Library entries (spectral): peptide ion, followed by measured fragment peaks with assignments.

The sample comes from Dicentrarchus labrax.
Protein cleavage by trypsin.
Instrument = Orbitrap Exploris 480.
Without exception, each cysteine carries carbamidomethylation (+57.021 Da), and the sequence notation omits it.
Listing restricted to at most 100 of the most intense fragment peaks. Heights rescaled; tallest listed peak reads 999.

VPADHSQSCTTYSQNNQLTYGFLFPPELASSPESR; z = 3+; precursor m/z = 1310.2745
120.081:20 (immonium F)
126.055:20
136.075:15 (immonium Y)
138.055:98
168.065:41
175.118:17 (y1)
186.076:19
204.087:70
227.103:13 (int(PE))
243.109:14 (int(QN))
262.151:48 (y2)
274.092:33
318.181:13 (int(GFL))
324.156:22 (int(PPE))
357.150:21 (int(QNN))
366.138:25
368.159:14 (int(YGF))
437.239:20 (int(PPEL))
488.246:72 (y4)
508.283:20
520.254:17 (b5)
536.767:30 (y10++)
555.211:13
572.244:23
575.278:44 (y5)
585.293:414 (y11++)
636.271:17 (int(PADHSQ))
658.829:13 (y12++)
659.328:14 (y12++ iso1)
662.309:67 (y6)
717.319:13
733.348:72 (y7)
735.341:39 (b7)
822.375:17 (b8)
846.438:61 (y8)
887.367:15 (b16-NH3++)
895.875:23 (b16++)
904.389:21
908.431:17
910.370:23
950.900:15 (b17-H2O++)
951.394:36 (b17-NH3++)
958.403:13
959.902:62 (b17++)
966.912:13
967.408:18
975.475:21 (y9)
982.405:25 (b9)
984.397:15
999.422:15
1007.939:19 (b18-NH3++)
1008.431:32
1016.445:40 (b18++)
1049.453:29
1057.970:36 (b19-H2O++)
1066.984:18
1067.445:35
1072.528:114 (y10)
1083.450:24 (b10)
1085.434:16
1139.505:17 (b20-H2O++)
1140.486:21
1148.499:19 (b20++)
1151.546:24
1152.555:30 (y11-NH3)
1159.995:15
1166.495:27 (b11-H2O)
1168.505:22 (b21-NH3++)
1169.579:999 (y11)
1177.008:22 (b21++)
1184.501:38 (b11)
1236.533:14
1242.021:19 (b22-NH3++)
1248.508:26
1250.552:19 (b22++)
1298.597:22
1299.072:13
1307.575:16
1316.648:278 (y12)
1319.614:19
1329.556:30 (b12-H2O)
1330.541:21 (b12-NH3)
1347.562:78 (b12)
1416.592:13 (b13-H2O)
1429.734:115 (y13)
1434.597:27 (b13)
1544.684:17
1562.648:31 (b14)
1576.794:46 (y14)
1633.825:134 (y15)
1676.710:26 (b15)
1790.750:16 (b16)
1796.899:49 (y16)
1897.929:45 (y17)
1918.790:17 (b17)
1919.821:14
2011.035:14 (y18)
2011.999:14
2031.908:16
2032.862:14
Estimated confidence: secure